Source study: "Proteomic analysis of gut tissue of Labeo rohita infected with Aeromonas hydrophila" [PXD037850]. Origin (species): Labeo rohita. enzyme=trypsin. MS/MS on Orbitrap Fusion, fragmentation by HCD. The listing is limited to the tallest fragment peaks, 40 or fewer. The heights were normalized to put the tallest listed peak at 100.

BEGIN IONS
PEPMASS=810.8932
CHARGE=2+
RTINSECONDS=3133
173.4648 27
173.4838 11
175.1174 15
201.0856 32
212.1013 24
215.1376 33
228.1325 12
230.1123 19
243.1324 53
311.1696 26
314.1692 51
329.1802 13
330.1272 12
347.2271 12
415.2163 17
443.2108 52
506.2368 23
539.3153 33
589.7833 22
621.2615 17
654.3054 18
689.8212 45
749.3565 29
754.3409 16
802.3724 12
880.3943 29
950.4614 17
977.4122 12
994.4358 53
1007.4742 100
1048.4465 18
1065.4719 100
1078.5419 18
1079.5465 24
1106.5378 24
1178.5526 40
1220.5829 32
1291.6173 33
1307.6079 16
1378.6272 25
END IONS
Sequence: LEAEIANMKDEMAR (99%)
PTMs: none | Formula: C66H113N19O24S2 | Cleavages seen: 11 of 13 | Residues whose order the peaks leave open: E11-A13
Ions assigned:
- y1, 175.1174
- int(EA), 201.0856
- a2, 215.1376
- b2, 243.1324
- b3, 314.1692
- int(EAE), 330.1272
- a4, 415.2163
- b4, 443.2108
- y4, 506.2368
- y10(2+), 589.7833
- y5, 621.2615
- y11(2+), 654.3054
- y12(2+), 689.8212
- y6, 749.3565
- y13(2+), 754.3409
- precursor-NH3(2+), 802.3724
- y7, 880.3943
- y8-NH3, 977.4122
- y8, 994.4358
- y9-NH3, 1048.4465
- y9, 1065.4719
- y10, 1178.5526
- y11, 1307.6079
- y12, 1378.6272
Probable second peptide in the scan: AASVANVGSQC[Carbamidomethyl]DLSLK, 2+, precursor 810.40. Ions: b3 230.1123, b4 329.1802, y3 347.2271, y9 1007.4742, y10 1106.5378, y11 1220.5829, y12 1291.6173